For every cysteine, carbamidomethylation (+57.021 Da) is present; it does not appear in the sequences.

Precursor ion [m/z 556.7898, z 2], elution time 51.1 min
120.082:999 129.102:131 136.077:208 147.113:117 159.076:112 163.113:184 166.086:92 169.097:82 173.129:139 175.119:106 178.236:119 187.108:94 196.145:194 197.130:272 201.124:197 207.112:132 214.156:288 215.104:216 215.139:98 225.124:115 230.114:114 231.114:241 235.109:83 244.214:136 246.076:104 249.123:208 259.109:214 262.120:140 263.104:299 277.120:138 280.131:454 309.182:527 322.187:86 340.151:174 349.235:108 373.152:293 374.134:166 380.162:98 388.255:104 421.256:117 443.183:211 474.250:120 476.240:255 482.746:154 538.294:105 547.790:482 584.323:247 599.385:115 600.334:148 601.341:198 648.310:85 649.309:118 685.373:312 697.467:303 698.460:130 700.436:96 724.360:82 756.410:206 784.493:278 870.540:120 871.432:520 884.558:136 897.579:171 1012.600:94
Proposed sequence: QIDATYVRF
How sure: near certain, 99%
Precursor mass error: -1.0 ppm; Bond coverage: 7 of 8
Fragment assignments: Imm-F 120.082; y_7 871.432; p-H2O 2+ 547.790; y_5 685.373; a_2 214.156; y_4 584.323; Imm-Y 136.077; y_6 756.410; b_3-NH3 340.151; b_8 2+ 474.250; y_3 421.256; b_2-NH3 225.124; y_1 166.086; y_2 322.187

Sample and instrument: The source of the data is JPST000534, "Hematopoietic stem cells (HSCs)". The sample derives from Mus musculus. Recorded for this sample: material: hematopoietic stem cells. The proteins underwent trypsin digestion. The experiment used Orbitrap Fusion Lumos as its mass spectrometer.